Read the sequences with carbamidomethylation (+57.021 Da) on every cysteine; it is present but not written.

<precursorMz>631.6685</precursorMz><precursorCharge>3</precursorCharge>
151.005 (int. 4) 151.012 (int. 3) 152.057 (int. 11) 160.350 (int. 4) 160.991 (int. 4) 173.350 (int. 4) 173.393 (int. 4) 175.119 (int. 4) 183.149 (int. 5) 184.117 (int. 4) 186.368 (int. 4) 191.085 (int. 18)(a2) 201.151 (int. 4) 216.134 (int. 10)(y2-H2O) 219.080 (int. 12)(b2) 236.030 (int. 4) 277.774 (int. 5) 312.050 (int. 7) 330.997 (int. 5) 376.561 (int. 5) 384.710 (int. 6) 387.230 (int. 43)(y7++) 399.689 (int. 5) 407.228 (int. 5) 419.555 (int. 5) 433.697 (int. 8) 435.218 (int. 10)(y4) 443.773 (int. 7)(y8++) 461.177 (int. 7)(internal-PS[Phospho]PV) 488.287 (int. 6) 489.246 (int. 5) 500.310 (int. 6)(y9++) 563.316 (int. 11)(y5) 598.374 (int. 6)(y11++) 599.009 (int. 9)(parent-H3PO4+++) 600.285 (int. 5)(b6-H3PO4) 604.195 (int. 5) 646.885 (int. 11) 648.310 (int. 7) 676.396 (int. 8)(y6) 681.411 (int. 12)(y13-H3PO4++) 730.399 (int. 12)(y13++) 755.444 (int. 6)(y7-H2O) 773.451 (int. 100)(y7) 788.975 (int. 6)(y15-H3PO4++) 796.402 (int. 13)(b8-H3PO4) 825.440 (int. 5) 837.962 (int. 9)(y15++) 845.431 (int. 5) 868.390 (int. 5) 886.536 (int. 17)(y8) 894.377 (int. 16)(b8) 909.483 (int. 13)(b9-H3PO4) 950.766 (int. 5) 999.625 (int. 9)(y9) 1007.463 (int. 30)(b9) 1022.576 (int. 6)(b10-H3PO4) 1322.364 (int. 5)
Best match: SMSKPS[Phospho]PVLLPLKSNSK
Posterior probability: 0.99
Mods: phosphorylation on S6 | Theoretical neutral mass: 1891.9842 Da | Mass error: -0.3 ppm | Share of listed intensity explained: 71% | Neutral mass: 1891.984 Da | Residues whose order the peaks leave open: S1-M2, S3-K4, P5-S6, P7-V8, S14-K17

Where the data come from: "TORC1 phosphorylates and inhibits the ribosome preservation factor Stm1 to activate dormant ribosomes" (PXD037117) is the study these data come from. Species listed for the study: Saccharomyces cerevisiae and Homo sapiens. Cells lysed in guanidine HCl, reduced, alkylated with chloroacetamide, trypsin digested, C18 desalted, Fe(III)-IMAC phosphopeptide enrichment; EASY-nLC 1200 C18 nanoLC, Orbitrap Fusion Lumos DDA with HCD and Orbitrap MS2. Sample details: extract: phosphopeptides (Fe(III)-IMAC enrichment). Source instrument: Orbitrap Fusion Lumos.